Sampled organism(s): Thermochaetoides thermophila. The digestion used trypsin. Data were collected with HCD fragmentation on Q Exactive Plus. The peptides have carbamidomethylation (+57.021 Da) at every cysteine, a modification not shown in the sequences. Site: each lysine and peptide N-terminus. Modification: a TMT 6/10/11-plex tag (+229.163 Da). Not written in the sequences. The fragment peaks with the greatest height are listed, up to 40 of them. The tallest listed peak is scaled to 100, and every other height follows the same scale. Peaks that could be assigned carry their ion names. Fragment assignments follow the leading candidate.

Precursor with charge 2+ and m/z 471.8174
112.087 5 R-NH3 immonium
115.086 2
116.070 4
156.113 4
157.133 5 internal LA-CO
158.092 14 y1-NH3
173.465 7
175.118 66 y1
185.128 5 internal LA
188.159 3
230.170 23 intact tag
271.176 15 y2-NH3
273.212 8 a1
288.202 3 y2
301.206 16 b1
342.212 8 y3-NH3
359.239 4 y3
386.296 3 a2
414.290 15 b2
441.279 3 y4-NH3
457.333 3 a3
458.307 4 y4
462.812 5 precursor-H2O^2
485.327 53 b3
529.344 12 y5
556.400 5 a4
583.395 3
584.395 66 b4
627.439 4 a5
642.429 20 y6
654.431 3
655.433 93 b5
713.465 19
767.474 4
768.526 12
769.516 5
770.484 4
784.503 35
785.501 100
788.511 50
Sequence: ALAVALR
Match probability: 99%
Not ruled out: none
Molecular formula: C40[13C]4H80N11[15N]O10
Precursor error: -2.4 ppm
Matched intensity: 64%
Bonds covered: 6 of 6
From protein: Imidazoleglycerol-phosphate dehydratase (CTHT_0066510, G0SGJ1)
Residues: 202-208
Organism: Chaetomium thermophilum
Observed mass: 941.620 Da
Order taken from the database: none